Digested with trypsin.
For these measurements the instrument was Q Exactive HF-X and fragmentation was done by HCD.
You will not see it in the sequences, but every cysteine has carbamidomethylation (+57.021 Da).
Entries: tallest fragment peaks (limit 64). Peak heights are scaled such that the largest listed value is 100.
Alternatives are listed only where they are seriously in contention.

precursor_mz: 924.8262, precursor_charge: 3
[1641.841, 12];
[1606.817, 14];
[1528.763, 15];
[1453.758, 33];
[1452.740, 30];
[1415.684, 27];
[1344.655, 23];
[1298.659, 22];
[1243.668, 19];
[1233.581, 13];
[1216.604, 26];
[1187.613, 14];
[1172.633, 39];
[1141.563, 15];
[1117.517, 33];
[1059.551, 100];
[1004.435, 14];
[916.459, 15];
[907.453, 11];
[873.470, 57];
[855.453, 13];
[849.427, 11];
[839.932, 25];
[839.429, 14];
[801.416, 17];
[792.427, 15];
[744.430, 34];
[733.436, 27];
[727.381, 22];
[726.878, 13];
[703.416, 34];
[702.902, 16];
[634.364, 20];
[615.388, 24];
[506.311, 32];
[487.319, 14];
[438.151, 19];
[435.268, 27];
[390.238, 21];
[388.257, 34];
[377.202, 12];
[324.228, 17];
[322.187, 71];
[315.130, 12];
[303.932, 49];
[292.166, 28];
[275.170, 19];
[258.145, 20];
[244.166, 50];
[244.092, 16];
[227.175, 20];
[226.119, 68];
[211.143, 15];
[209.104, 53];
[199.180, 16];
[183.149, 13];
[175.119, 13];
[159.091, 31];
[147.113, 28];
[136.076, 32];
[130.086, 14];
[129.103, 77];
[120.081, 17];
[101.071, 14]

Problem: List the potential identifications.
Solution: YKPIILTDDQVDQALWEEQVLQK (90%)

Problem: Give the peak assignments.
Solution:
y1	147.113
y2	275.170
y3	388.257
y4	487.319
y4 2+	244.166
y6	744.430
y7	873.470
y9	1172.633
y10	1243.668
b2	292.166
b5	615.388
y1-H2O	129.103
y1-NH3	130.086
y2-NH3	258.145
y7-H2O	855.453
int DQA	315.130
int PII	324.228
Q immonium	101.071
Y immonium	136.076
W immonium	159.091
Probable second peptide in the scan: LLYLLESTDDPVITEK, 2+, precursor 924.99. Ions: b2 227.175, y3 377.202, b3 390.238, y8 916.459, y11 1233.581